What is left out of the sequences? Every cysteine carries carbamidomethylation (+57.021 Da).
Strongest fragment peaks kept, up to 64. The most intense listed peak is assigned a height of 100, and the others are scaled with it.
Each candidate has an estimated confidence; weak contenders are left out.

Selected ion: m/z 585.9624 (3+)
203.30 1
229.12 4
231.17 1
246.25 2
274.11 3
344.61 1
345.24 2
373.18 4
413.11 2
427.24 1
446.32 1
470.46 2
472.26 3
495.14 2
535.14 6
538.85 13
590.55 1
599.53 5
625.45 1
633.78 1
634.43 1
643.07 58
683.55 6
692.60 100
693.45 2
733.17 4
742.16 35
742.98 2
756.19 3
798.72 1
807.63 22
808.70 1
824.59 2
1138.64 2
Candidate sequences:
1) AAMVVSEEDHLKAEAR, almost certain
Modified residues: none
Chemical formula: C73H122N22O26S
Error: +1.8 ppm
Share of listed intensity explained: 89%
Bond coverage: 8 of 15
Taxon: Mus musculus
Observed mass: 1754.865 Da
Peak annotations: [(229.12, "y_2-NH3"), (246.25, "y_2"), (274.11, "b_3"), (373.18, "b_4"), (470.46, "y_8^2+"), (472.26, "b_5"), (538.85, "y_14^3+"), (599.53, "y_10^2+"), (643.07, "y_11^2+"), (683.55, "y_12-H2O^2+"), (692.60, "y_12^2+"), (742.16, "y_13^2+"), (756.19, "b_14^2+"), (807.63, "y_14^2+"), (824.59, "y_7")]

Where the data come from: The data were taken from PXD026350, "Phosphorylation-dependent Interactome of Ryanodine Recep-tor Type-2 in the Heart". The sample material stems from Mus musculus. Recorded for this sample: material: heart ventricle lysate; treatment: anti-RyR2 antibody. Enzyme: trypsin. Spectra were recorded on LTQ Orbitrap Discovery using CID fragmentation. MS2 resolution: low (0.5 m/z tolerance).